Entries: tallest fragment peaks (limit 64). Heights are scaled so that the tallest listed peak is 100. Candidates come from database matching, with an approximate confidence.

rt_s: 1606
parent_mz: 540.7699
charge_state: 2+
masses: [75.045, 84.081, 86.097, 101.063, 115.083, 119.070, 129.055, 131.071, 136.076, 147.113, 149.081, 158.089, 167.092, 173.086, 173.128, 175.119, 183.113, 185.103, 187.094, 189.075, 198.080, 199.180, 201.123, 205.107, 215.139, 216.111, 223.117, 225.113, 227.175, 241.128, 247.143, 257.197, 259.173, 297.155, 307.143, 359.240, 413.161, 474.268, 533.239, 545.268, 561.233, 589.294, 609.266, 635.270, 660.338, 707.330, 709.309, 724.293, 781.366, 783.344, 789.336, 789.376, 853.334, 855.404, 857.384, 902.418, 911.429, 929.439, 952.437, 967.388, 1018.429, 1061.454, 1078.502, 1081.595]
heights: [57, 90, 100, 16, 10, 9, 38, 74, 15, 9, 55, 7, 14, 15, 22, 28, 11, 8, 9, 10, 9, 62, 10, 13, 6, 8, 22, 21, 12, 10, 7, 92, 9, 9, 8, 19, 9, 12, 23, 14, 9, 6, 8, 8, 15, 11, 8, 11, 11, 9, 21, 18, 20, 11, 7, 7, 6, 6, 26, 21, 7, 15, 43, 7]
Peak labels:
m/z 175.119: y1 +R
m/z 359.240: y3 +LA
m/z 474.268: y4 +D
m/z 589.294: y5 +D
m/z 660.338: y6 +A
m/z 789.376: y7 +E
m/z 952.437: y8 +Y
m/z 84.081: imm(K-NH3)
m/z 86.097: imm(L/I)
m/z 136.076: imm(Y)
Sequence: KYEADDLAR (99%)
Modifications: none; Share of listed intensity explained: 26%; Backbone bonds with an ion: 7 of 8; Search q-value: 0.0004; Residues the ladder does not order: L7-A8

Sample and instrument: The study examines the role of acylamino acid-releasing enzymes (AARE), proteases acting on oxidized proteins, in plant ageing in the moss Physcomitrella and in Arabidopsis. Proteomics here covers immunoprecipitations of Citrine-tagged PpAARE isoforms from Physcomitrella protonema to identify the tagged protein and its interaction partners, including other AARE isoforms. The sample: organism: Physcomitrella patens. The digesting enzyme was trypsin. The mass spectrometer used for acquisition was Q Exactive.